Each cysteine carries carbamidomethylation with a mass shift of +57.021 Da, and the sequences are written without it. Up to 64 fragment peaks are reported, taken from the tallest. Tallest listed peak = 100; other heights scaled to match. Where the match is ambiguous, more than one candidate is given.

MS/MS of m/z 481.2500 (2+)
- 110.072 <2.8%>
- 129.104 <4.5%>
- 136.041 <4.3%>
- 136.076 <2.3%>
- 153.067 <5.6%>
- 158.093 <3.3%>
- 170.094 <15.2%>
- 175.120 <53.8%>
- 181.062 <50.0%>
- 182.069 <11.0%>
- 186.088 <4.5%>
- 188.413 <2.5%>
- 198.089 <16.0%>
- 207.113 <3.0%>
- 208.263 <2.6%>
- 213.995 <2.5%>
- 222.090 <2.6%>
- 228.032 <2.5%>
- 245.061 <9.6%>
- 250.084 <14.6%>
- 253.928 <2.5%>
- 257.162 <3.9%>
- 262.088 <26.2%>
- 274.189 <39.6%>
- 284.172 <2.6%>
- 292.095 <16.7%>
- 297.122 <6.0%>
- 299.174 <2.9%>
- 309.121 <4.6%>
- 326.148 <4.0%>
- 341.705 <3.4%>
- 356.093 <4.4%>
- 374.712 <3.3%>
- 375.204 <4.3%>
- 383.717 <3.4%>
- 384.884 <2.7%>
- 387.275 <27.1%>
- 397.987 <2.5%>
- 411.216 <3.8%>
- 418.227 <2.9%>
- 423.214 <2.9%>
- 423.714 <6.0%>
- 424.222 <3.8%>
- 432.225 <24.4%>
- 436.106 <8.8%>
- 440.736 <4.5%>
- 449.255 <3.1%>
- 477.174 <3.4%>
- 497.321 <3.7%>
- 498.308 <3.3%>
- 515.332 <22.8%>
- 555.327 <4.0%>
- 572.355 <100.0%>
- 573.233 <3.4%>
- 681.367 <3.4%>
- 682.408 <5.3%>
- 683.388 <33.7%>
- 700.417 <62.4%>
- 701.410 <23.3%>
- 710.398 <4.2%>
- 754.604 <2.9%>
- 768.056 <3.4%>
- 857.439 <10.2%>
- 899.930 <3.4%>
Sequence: NM(ox)QGQIVR
Conf.: firm, 99%
Modified residues: oxidation on M2; Elemental formula: C38H68N14O13S; Taxon: Homo sapiens; Precursor neutral mass: 960.485 Da
Annotated peaks: {"175.120": "y1", "274.189": "y2", "387.275": "y3", "515.332": "y4", "572.355": "y5", "700.417": "y6", "262.088": "b2", "158.093": "y1-NH3", "257.162": "y2-NH3", "497.321": "y4-H2O", "498.308": "y4-NH3", "555.327": "y5-NH3", "683.388": "y6-NH3", "198.089": "b2-CH4SO", "245.061": "b2-NH3", "326.148": "b3-CH4SO", "449.255": "precursor-CH4SO^2", "186.088": "internal QG", "299.174": "internal GQI"}

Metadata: Taxon: Homo sapiens. These are HCD spectra.